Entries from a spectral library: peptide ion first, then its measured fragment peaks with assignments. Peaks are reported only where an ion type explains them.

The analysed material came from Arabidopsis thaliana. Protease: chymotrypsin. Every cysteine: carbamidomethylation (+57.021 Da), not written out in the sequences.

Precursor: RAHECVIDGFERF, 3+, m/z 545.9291
> 770.349 : 100 y6
> 655.317 : 79 y5
> 883.429 : 57 y7
> 725.353 : 38 a6
> 654.276 : 38 b5
> 753.344 : 31 b6
> 494.248 : 25 b4
> 365.207 : 22 b3
> 1635.772 : 11 prec
> 377.176 : 8 b6++
> 982.501 : 6 y8
> 598.296 : 5 y4
> 337.214 : 3 a3
Confidence in the match: near certain, 99%

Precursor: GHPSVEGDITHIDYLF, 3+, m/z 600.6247
> 1521.699 : 100 b14
> 1358.635 : 72 b13
> 1634.778 : 38 b15
> 1493.699 : 24 a14
> 1606.781 : 18 a15
> 1130.527 : 9 b11
> 1243.610 : 9 b12
> 664.314 : 6 b7
> 607.284 : 6 b6
> 467.227 : 5 internal DITH
> 585.253 : 5 internal PSVEGD
> 279.171 : 5 y2
> 892.415 : 4 b9
> 556.767 : 3 b11-H2O++
> 779.332 : 3 b8
> 529.242 : 2 internal HIDY
> 478.239 : 2 b5
> 761.313 : 2 b8-H2O
Confidence in the match: near certain, 99%